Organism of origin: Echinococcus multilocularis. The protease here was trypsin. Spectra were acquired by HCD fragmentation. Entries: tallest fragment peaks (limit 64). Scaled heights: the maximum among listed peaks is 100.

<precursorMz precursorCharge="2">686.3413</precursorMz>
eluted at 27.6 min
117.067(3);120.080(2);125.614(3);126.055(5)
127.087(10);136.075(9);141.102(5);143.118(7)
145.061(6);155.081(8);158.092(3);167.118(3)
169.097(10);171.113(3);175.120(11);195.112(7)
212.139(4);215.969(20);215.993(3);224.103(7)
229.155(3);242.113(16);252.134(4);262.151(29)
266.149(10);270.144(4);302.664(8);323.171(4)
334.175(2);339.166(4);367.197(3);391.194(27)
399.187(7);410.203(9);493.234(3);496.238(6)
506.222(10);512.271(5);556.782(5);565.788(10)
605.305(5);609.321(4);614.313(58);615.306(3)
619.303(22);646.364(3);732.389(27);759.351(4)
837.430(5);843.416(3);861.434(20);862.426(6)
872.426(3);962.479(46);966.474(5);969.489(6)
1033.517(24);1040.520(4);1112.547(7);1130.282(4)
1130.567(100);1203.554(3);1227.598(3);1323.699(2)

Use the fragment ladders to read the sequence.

Precursor m/z 686.3413 at 2+ works out to 1370.668 Da neutral mass.

Start at 19.018 (water plus a proton) and follow the y series from the C-terminus:
y1 175.120: +156.102 = R
y2 262.151: +87.031 = S
y3 391.194: +129.043 = E
y4 506.222: +115.028 = D
y5 619.303: +113.081 = L/I
y6 732.389: +113.086 = L/I
y7 861.434: +129.045 = E
y8 962.479: +101.045 = T
y9 1033.517: +71.038 = A
y10 1130.567: +97.050 = P
Difference between MH+ and the last y ion: 241.11 = an unresolved gap

b ions in order from the N-terminus, measured from a proton (1.007):
b2 145.061: +144.054 = a gap (could be G + S, in either order)
b3 242.113: +97.052 = P
b4 339.166: +97.053 = P
b5 410.203: +71.037 = A

From these steps alone: [gap 144.054]PPATELLDESR. I and L are not distinguished.

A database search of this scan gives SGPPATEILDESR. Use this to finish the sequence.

SG weighs 144.053, for the gap of 144.054.
The peptide's calculated mass is 1370.668 Da.

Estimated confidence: 0.99
Peaks accounted for: {"175.120": "y1", "262.151": "y2", "391.194": "y3", "506.222": "y4", "619.303": "y5", "732.389": "y6", "861.434": "y7", "962.479": "y8", "1033.517": "y9", "1130.567": "y10", "565.788": "y10²⁺", "614.313": "y11²⁺", "145.061": "b2", "242.113": "b3", "339.166": "b4", "410.203": "b5", "158.092": "y1-NH3", "843.416": "y7-H2O", "1112.547": "y10-H2O", "556.782": "y10-H2O²⁺", "605.305": "y11-H2O²⁺", "224.103": "b3-H2O", "117.067": "a2", "127.087": "internal-GP-CO", "141.102": "internal-PA-CO", "155.081": "internal-GP", "167.118": "internal-PP-CO", "169.097": "internal-PA", "195.112": "internal-PP", "252.134": "internal-GPP", "266.149": "internal-PPA", "270.144": "internal-PAT", "323.171": "internal-GPPA", "367.197": "internal-PPAT", "399.187": "internal-PATE", "496.238": "internal-PPATE", "512.271": "internal-PATEI", "609.321": "internal-PPATEI"}